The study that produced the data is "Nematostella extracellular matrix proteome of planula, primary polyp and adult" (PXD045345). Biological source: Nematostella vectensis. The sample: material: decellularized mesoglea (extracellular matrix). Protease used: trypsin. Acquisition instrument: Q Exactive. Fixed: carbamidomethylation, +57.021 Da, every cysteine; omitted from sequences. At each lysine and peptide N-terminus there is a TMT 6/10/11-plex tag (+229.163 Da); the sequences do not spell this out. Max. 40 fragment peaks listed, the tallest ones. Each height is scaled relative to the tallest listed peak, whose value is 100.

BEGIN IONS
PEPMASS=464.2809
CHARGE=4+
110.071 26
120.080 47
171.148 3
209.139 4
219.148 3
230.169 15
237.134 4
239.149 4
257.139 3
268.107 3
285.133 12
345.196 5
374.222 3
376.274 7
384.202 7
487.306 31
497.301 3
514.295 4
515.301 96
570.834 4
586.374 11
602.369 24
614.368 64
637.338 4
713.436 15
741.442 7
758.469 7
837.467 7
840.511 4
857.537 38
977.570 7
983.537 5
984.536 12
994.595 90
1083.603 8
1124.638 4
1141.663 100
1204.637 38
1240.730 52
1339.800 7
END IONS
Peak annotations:
m/z 376.274: y1 +K
m/z 602.369: y3 +PE
m/z 758.469: y4 +R
m/z 857.537: y5 +V
m/z 994.595: y6 +H
m/z 1141.663: y7 +F
m/z 1240.730: y8 +V
m/z 1339.800: y9 +V
m/z 345.196: b1 +D
m/z 515.301: b3 +GL
m/z 614.368: b4 +V
m/z 713.436: b5 +V
m/z 741.442: y4-17
m/z 840.511: y5-17
m/z 977.570: y6-17
m/z 1124.638: y7-17
m/z 384.202: b2-18
m/z 374.222: a2
m/z 487.306: a3
m/z 586.374: a4
m/z 209.139: int HV-28
m/z 237.134: int HV
m/z 257.139: int FH-28
m/z 285.133: int FH
m/z 110.071: imm H
m/z 120.080: imm F
m/z 230.169: whole tag
Putative peptide: DGLVVFHVRPEK
Confidence in the match: high, 99%
Modifications: only the fixed ones
Molecular formula: C80[13C]8H142N20[15N]2O21
Calculated monoisotopic mass: 1853.0929 Da
Mass error: +0.9 ppm
Share of listed intensity explained: 88%
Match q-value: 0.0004
Source protein: Uncharacterized protein (NEMVEDRAFT_v1g177548, A7RGF6)
Position in protein: 989-1000
Species: Nematostella vectensis